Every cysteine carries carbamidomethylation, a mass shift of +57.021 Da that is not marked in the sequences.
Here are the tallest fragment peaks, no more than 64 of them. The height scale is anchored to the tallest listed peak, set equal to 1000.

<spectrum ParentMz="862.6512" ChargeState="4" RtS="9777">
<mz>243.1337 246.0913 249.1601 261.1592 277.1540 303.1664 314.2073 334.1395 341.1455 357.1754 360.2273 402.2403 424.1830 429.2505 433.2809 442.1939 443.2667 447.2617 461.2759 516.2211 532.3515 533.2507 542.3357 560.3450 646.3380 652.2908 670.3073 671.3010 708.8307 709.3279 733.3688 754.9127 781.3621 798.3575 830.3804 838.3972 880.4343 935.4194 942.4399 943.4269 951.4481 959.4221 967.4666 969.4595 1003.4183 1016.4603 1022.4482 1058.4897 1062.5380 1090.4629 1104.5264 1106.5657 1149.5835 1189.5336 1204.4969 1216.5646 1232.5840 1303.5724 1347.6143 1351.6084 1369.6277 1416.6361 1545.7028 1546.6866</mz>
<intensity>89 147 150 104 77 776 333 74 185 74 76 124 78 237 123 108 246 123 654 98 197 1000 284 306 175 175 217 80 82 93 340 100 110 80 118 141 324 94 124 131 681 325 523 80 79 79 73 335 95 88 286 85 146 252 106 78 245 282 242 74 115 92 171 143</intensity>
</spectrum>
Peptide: VSNTQYHEVMNLEPENTLDQHSFSLPTCR isolated at M+1 (confidence 0.90)
Explained intensity: 55% | Cleavages seen: 17 of 28 | Protein: Centromere/kinetochore protein zw10 homolog (ZW10, O43264) | Residues: 450-478 | Taxon: Homo sapiens | Residues whose order the peaks leave open: V1-H7, P14-E15, T17-L18, P26-R29
What each peak is: 533.2507: y_4, 646.3380: y_5, 733.3688: y_6, 880.4343: y_7, 967.4666: y_8, 1104.5264: y_9, 1232.5840: y_10, 1347.6143: y_11, 838.3972: y_14^2, 951.4481: y_16^2, 830.3804: b_7, 959.4221: b_8, 1058.4897: b_9, 1189.5336: b_10, 1303.5724: b_11, 652.2908: b_11^2, 708.8307: b_12^2, 1545.7028: b_13, 943.4269: b_16^2, 516.2211: y_4-NH3, 942.4399: y_16-H2O^2, 243.1337: int. LE, 246.0913: int. MN, 341.1455: int. PEN, 357.1754: int. NLE, 442.1939: int. PENT, 670.3073: int. PENTLD, 709.3279: b_12^2 isotope

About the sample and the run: Species: Homo sapiens. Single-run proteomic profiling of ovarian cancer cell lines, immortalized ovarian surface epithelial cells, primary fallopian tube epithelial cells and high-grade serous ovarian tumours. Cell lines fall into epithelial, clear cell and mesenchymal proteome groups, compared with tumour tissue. Digestion protease: trypsin. Fragmented by HCD.